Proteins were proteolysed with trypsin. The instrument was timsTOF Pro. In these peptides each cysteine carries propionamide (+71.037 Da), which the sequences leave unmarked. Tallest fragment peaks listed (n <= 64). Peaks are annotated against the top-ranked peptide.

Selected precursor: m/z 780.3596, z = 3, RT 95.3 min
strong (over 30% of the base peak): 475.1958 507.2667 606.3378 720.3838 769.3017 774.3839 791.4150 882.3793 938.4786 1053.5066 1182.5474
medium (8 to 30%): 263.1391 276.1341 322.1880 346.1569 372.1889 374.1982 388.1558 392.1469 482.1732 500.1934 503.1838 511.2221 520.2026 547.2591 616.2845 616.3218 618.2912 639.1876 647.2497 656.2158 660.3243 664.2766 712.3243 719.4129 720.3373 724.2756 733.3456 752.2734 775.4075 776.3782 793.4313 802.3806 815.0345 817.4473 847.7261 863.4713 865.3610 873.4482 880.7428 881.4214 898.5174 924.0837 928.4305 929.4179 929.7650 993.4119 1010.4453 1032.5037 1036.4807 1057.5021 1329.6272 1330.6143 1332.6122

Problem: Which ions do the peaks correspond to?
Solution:
mz,ion
276.13,QF internal
322.19,y2
392.15,FED internal
482.17,b4
507.27,y4
520.20,QFED internal
606.34,y5
639.19,b5-NH3
656.22,b5
720.34,y12-H2O^2+
720.38,y6
752.27,b6-NH3
769.30,b6
774.38,y7-NH3
791.42,y7
865.36,b7-NH3
882.38,b7
938.48,y8
993.41,b8-NH3
1010.45,b8
1036.48,y9-NH3
1053.51,y9
1182.55,y10
1329.63,y11

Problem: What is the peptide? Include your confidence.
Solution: YGM[Oxidation]NCLIQFEDFANVNAFR
Estimated probability: 99%

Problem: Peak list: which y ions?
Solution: y2, y4, y5, y6, y7, y8, y9, y10 and y11.

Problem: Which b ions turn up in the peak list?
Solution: b4, b5, b6, b7 and b8.